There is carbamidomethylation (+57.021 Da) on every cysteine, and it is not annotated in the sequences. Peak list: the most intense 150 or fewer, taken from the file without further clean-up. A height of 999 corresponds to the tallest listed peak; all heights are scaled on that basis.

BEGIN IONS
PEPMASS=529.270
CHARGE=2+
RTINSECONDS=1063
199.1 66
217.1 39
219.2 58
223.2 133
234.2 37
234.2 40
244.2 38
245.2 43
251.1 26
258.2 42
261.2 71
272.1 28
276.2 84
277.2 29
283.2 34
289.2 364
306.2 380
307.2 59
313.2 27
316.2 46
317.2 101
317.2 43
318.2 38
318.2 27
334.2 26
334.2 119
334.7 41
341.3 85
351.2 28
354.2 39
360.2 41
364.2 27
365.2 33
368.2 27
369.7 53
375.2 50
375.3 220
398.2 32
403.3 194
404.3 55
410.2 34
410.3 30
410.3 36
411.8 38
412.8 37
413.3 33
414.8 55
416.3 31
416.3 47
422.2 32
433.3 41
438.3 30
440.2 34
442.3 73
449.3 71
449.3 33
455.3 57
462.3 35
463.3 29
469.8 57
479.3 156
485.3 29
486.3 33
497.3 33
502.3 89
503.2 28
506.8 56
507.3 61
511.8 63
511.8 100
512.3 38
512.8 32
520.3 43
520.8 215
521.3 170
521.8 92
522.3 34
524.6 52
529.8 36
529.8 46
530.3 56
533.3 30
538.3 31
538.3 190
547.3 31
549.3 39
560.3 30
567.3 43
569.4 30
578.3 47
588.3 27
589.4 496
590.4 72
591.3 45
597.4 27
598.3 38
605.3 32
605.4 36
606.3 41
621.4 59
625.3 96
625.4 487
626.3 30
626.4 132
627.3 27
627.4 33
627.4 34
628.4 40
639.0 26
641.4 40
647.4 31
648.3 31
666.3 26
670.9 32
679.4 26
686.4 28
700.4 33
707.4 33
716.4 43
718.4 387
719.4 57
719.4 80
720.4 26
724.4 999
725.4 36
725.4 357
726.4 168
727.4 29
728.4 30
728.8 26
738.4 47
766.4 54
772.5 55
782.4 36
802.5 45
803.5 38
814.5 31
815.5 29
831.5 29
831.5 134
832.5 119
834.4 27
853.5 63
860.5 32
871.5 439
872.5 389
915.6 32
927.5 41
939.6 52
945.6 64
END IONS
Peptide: WFVSYVEK, 0.99
PTMs: none | Chemical formula: C53H72N10O13 | Calculated monoisotopic mass: 1056.5280 Da | Intensity explained: 29% | Backbone bonds with an ion: 6 of 7 | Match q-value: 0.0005 | From protein: Uncharacterized protein YMR209C (YMR209C, Q03648) | Protein positions: 30-37 | Organism: Saccharomyces cerevisiae
Annotation: 276.2 y2, 306.2 a2, 316.2 b2-18, 317.2 b2-17, 334.2 b2, 375.3 y3, 433.3 b3, 502.3 b4-18, 503.2 b4-18+i, 538.3 y4, 625.4 y5, 626.3 y5+i, 724.4 y6, 725.4 y6+i, 782.4 b6, 853.5 y7-18, 871.5 y7

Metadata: Derived from Saccharomyces cerevisiae. Sample conditions: strain: BY4741; material: isolated vacuoles; genotype: wild type; time: stationary phase. The proteins were cleaved with trypsin. MS2 resolution: low (0.5 m/z tolerance).